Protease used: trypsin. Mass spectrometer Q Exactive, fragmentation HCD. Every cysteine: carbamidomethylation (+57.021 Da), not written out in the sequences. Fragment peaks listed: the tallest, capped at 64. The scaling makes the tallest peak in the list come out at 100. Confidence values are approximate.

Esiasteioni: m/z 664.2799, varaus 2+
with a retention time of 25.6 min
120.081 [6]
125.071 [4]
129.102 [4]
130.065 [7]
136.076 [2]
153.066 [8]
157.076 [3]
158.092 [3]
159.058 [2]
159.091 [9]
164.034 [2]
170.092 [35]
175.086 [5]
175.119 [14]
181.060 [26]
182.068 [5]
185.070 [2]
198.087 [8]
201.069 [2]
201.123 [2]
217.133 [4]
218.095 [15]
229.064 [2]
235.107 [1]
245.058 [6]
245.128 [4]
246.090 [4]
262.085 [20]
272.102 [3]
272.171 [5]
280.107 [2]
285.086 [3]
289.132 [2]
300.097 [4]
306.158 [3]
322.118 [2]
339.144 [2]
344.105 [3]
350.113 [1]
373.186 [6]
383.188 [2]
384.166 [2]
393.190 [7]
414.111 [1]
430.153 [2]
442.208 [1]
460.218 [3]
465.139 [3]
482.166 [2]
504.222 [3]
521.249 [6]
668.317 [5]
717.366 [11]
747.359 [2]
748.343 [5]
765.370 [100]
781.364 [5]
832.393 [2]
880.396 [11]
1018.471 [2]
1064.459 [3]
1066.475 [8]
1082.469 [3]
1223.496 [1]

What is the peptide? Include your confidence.
#1 NM[+15.9949]WDPFQSMR (0.99)

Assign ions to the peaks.
175.119 -> y1, 306.158 -> y2, 393.190 -> y3, 521.249 -> y4, 668.317 -> y5, 765.370 -> y6, 383.188 -> y6++, 880.396 -> y7, 1066.475 -> y8, 262.085 -> b2, 158.092 -> y1-NH3, 289.132 -> y2-NH3, 504.222 -> y4-NH3, 747.359 -> y6-H2O, 748.343 -> y6-NH3, 198.087 -> b2-CH4SO, 245.058 -> b2-NH3, 384.166 -> b3-CH4SO, 430.153 -> b3-H2O, 217.133 -> int. PF-CO, 245.128 -> int. PF, 373.186 -> int. PFQ, 460.218 -> int. PFQS, 120.081 -> imm F, 159.091 -> imm W

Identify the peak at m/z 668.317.
Identity of m/z 668.317: y5 - the last 5 residues (FQSMR), charge 1+.

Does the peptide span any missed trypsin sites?
Zero.